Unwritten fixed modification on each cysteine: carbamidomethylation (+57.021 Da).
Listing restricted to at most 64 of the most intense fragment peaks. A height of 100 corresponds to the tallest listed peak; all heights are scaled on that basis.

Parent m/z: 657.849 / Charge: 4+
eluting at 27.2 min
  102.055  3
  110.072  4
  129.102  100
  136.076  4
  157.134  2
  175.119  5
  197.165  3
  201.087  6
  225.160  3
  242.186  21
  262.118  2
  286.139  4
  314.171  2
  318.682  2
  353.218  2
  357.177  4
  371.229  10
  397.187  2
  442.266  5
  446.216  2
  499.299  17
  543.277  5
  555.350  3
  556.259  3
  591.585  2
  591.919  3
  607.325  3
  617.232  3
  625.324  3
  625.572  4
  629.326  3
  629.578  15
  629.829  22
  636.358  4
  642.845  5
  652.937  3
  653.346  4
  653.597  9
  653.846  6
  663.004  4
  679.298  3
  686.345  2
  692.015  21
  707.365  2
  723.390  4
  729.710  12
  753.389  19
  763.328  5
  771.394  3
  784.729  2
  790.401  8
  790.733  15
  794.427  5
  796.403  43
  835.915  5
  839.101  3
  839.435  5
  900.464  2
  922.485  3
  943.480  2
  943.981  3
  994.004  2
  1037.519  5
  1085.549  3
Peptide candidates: {"LKEAISTSKEQEAKYQASHPNLR": "99%"}
Monoisotopic mass: 2627.3667 Da; Matched intensity: 63%; Bonds covered: 19 of 22; Source protein: Synaptosomal-associated protein 29 (SNAP29, O95721); Location: 146-168; Species: Homo sapiens; Order not fixed by the main ion series: S8-K9, P20-L22
Marked peaks:
175.119,y1+
499.299,y4+
636.358,y5+
318.682,y5++
723.390,y6+
794.427,y7+
922.485,y8+
1085.549,y9+
543.277,y9++
607.325,y10++
642.845,y11++
707.365,y12++
771.394,y13++
835.915,y14++
943.480,y16++
629.326,y16+++
994.004,y17++
663.004,y17+++
1037.519,y18++
692.015,y18+++
729.710,y19+++
753.389,y20+++
796.403,y21+++
839.101,y22+++
629.578,y22++++
242.186,b2+
371.229,b3+
442.266,b4+
555.350,b5+
225.160,b2-NH3+
353.218,b3-H2O+
653.346,prec-H2O++++
653.597,prec-NH3++++
201.087,internal EA
314.171,internal EAI
102.055,Imm-E
110.072,Imm-H
136.076,Imm-Y
629.829,y22++++ isotope
653.846,prec-NH3++++ isotope
839.435,y22+++ isotope
943.981,y16++ isotope

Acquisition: Organism: Homo sapiens. Recorded for this sample: strain: K562; material: cytoplasmic fraction; extract: total protein; method: nanoLC-MS/MS Q Exactive Plus, data-dependent; fraction: unfractionated. Digest: trypsin. Ion dissociation was performed by HCD.